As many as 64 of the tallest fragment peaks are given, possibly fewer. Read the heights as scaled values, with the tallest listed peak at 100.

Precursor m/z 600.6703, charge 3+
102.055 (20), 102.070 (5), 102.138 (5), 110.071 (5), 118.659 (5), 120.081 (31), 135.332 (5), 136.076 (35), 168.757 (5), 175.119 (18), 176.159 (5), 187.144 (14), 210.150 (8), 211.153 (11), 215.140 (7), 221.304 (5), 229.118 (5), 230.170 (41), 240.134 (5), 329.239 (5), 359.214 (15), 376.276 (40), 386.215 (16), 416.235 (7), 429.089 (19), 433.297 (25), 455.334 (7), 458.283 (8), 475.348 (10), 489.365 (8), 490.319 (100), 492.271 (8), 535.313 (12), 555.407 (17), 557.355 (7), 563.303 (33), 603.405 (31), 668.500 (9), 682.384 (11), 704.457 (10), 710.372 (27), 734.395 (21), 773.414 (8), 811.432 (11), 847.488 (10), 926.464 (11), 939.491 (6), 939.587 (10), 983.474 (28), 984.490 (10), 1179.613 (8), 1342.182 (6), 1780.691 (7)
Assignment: (tmt)-EGFFTN(deam)GLTLGGK(tmt)
Confidence in the match: probable, 90%
Mods: a TMT 6/10/11-plex tag on the N-terminus, deamidation on N6 and a TMT 6/10/11-plex tag on K13 | Chemical formula: C77[13C]8H132N16[15N]2O24 | Theoretical neutral mass: 1798.9871 Da | Mass error: +1.1 ppm | Intensity explained: 56% | Protein match: Profilin-2 (Pfn2, Q9EPC6) | Species: Rattus norvegicus | Neutral mass: 1798.989 Da | Order not shown by the fragments: T5-G7
What each peak is:
102.055 20 imm(E)
102.070 5 none
102.138 5 none
110.071 5 none
118.659 5 none
120.081 31 imm(F)
135.332 5 none
136.076 35 none
168.757 5 none
175.119 18 none
176.159 5 none
187.144 14 internal LT-CO
210.150 8 none
211.153 11 none
215.140 7 internal LT
221.304 5 none
229.118 5 none
230.170 41 tag ion
240.134 5 none
329.239 5 none
359.214 15 b1
376.276 40 y1
386.215 16 none
416.235 7 b2
429.089 19 none
433.297 25 y2
455.334 7 none
458.283 8 none
475.348 10 none
489.365 8 none
490.319 100 y3
492.271 8 none
535.313 12 a3
555.407 17 none
557.355 7 none
563.303 33 b3
603.405 31 y4
668.500 9 none
682.384 11 none
704.457 10 y5
710.372 27 b4
734.395 21 none
773.414 8 none
811.432 11 none
847.488 10 none
926.464 11 none
939.491 6 none
939.587 10 none
983.474 28 b7
984.490 10 none
1179.613 8 none
1342.182 6 none
1780.691 7 none

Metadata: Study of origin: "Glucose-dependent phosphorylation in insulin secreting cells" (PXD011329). The material is from Rattus norvegicus. Recorded for this sample: strain: INS-1E; material: cell lysate; medium: Krebs-Ringer bicarbonate HEPES buffer; multiplexed conditions: high glucose 16.7 mM and low glucose 2.5 mM at 5, 30 and 60 min. Protein cleavage by trypsin. Data acquired on LTQ Orbitrap Elite.